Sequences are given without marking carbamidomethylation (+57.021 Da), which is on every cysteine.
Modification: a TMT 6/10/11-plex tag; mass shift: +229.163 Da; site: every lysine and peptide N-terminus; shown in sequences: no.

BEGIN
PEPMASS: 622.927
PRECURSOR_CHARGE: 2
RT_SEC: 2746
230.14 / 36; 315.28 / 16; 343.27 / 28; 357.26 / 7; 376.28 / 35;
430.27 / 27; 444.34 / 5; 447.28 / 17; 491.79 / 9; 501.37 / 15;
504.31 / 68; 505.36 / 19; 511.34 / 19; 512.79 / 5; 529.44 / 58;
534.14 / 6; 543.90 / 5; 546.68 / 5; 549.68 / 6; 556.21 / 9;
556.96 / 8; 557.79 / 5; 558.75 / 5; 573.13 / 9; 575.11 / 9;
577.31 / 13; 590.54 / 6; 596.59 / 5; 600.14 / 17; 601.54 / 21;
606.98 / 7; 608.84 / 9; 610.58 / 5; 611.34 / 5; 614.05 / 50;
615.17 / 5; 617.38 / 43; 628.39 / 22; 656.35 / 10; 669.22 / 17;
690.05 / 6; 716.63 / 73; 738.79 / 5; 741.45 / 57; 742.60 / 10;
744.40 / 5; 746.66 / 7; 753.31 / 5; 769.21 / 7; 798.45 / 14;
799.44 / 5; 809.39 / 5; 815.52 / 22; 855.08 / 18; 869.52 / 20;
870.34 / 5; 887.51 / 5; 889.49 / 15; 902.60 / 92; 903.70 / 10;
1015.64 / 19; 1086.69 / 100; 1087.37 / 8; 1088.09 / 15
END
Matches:
#1 ISVVLGAK 99%
Modifications: only the fixed ones
Share of listed intensity explained: 61%
Backbone bonds with an ion: 7 of 7
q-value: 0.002
From protein: D-alanyl-D-alanine carboxypeptidase DacC (dacC, P08506)
Taxon: Escherichia coli
Termini: one end was not made by the enzyme
Order not fixed by the main ion series: none
Ions assigned: 376.28 [y(1)] | 447.28 [y(2)] | 504.31 [y(3)] | 617.38 [y(4)] | 716.63 [y(5)] | 815.52 [y(6)] | 902.60 [y(7)] | 343.27 [b(1)] | 430.27 [b(2)] | 529.44 [b(3)] | 628.39 [b(4)] | 741.45 [b(5)] | 798.45 [b(6)] | 869.52 [b(7)] | 511.34 [b(3)-18] | 611.34 [b(4)-17] | 315.28 [a(1)] | 501.37 [a(3)] | 614.05 [prec-18^2+] | 505.36 [y(3) isotope] | 742.60 [b(5) isotope] | 799.44 [b(6) isotope] | 870.34 [b(7) isotope] | 903.70 [y(7) isotope]

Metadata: Species of origin: Escherichia coli. The sample: strain: DH5-alpha; material: cell lysate digest; medium: LB broth. Proteins were digested with trypsin. Mass spectrometer Orbitrap Fusion, fragmentation CID. Fragment m/z values are accurate only to about 0.5.